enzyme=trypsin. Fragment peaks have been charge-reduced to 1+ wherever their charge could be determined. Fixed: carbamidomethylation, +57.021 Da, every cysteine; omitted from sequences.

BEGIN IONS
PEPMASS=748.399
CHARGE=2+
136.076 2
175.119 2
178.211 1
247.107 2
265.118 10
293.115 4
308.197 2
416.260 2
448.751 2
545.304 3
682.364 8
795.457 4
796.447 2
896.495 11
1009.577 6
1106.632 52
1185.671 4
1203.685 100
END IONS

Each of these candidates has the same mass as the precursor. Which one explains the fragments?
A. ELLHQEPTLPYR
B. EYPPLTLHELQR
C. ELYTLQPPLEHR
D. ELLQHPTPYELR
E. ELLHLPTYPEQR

The peptide is EYPPLTLHELQR (B). Matching the b and y ions to the spectrum gives 1 for A, 10 for B, 1 for C, 1 for D and 1 for E.

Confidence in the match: secure
Annotation: 136.08 Y immonium | 175.12 y1 | 265.12 a2 | 293.12 b2 | 308.20 internal PPL | 416.26 y3 | 448.75 y7(2+) | 545.30 y4 | 682.36 y5 | 896.50 y7 | 1009.58 y8 | 1106.63 y9 | 1185.67 y10-H2O | 1203.69 y10